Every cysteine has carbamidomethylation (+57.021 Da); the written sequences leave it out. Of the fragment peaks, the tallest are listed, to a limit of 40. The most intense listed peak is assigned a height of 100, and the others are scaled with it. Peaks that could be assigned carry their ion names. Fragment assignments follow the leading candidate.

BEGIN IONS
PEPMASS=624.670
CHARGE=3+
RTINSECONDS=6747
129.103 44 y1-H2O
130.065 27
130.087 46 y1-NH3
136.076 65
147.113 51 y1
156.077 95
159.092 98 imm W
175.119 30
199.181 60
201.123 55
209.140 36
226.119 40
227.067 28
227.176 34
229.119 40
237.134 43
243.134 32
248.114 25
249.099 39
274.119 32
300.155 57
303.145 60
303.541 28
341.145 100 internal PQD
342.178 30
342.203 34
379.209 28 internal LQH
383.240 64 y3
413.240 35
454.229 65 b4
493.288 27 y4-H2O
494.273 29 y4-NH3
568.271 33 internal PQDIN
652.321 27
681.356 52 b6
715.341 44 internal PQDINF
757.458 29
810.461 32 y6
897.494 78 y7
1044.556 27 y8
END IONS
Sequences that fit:
- LPQDINFFSWLQHVK 0.90
Theoretical neutral mass: 1870.9730 Da | Cleavages seen: 7 of 14 | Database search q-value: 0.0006 | Observed mass: 1870.988 Da | Order not fixed by the main ion series: L1-D4, I5-N6, W10-Q12, H13-V14

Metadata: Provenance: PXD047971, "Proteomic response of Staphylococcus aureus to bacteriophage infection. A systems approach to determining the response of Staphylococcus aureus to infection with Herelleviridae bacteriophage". The sample analysed here came from Staphylococcus aureus. The study asks how a phage-resistant clinical Staphylococcus aureus strain of sequence type 239 responds to infection with a Herelleviridae phage. Exponential cultures were either infected with phage vB_SauM-515A1 at MOI 10 or left uninfected for 30 min, in three biological replicates, and analysed by proteomics alongside transcriptomics. The sample: strain: SA191REV (sequence type 239); material: cells; medium: LB. Protease: trypsin. Data acquired on Q Exactive HF.